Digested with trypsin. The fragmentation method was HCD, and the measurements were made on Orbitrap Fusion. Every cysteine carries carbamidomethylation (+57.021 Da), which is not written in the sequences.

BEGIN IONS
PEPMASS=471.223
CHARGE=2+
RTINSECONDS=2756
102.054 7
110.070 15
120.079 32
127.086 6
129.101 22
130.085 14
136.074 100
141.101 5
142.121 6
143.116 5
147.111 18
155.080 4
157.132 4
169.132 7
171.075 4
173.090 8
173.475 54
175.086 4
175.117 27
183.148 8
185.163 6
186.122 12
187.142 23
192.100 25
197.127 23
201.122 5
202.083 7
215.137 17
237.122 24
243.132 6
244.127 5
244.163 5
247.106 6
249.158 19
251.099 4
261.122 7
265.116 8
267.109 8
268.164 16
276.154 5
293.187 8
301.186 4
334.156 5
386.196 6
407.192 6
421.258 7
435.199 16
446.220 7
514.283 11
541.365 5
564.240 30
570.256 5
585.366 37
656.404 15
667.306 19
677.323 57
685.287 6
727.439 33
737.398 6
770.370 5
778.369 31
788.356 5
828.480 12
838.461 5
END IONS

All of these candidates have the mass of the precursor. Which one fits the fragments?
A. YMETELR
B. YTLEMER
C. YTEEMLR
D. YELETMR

YTLEMER (B).

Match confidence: very strong, 99%
Labelled peaks:
ion	m/z
immonium E	102.054
immonium Y	136.074
y(1)	175.117
a(2)	237.122
b(2)-H2O	247.106
b(2)	265.116
y(3)	435.199
y(4)	564.240
y(5)	677.323
y(6)	778.369
Another precursor seems to contribute: LTAAPVLTR (2+, m/z 471.29): b(2) 215.137, y(5) 585.366, y(6) 656.404, y(7) 727.439, y(8) 828.480